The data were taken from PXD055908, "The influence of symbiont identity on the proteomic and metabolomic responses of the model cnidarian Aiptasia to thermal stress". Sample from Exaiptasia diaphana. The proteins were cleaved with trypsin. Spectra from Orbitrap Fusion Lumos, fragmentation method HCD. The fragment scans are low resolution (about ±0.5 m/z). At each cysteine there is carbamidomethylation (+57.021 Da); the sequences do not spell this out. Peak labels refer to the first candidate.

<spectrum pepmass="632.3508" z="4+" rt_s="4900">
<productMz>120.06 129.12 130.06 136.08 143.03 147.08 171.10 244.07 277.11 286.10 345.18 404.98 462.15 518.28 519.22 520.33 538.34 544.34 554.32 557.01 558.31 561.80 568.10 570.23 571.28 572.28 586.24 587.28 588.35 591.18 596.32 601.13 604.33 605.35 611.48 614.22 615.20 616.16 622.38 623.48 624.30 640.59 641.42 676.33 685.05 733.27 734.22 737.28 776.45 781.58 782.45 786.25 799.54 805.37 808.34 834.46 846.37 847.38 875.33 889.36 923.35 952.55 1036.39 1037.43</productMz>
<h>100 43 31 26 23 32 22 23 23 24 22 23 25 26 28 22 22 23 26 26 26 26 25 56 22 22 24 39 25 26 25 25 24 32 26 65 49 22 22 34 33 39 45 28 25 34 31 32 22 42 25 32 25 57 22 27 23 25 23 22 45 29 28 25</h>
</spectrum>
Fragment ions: imm. F = 120.06 | y1-H2O = 129.12 | a2 = 143.03 | y1 = 147.08 | b2 = 171.10 | y8^2 = 462.15 | y5 = 570.23 | y5 iso1 = 571.28 | y11^2 = 640.59 | y12^2 = 676.33 | y13^2 = 733.27 | y14^2 = 781.58 | y21^3 = 786.25 | y22^3 = 805.37 | y7 = 808.34 | y8 = 923.35 | y17^2 = 952.55 | y9 = 1036.39
Peptide: LGFGTFVDKPLAPFIDTHPNIVK
ID confidence: 0.99
PTMs: none | Elemental formula: C121H184N28O31 | Calculated monoisotopic mass: 2525.3682 Da | Explained intensity: 35% | Bonds covered: 12 of 22 | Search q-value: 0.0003 | Taxon: Exaiptasia diaphana | Precursor neutral mass: 2525.374 Da | Order not shown by the fragments: F3-F6, V7-K9, P13-F14, T17-H18, P19-V22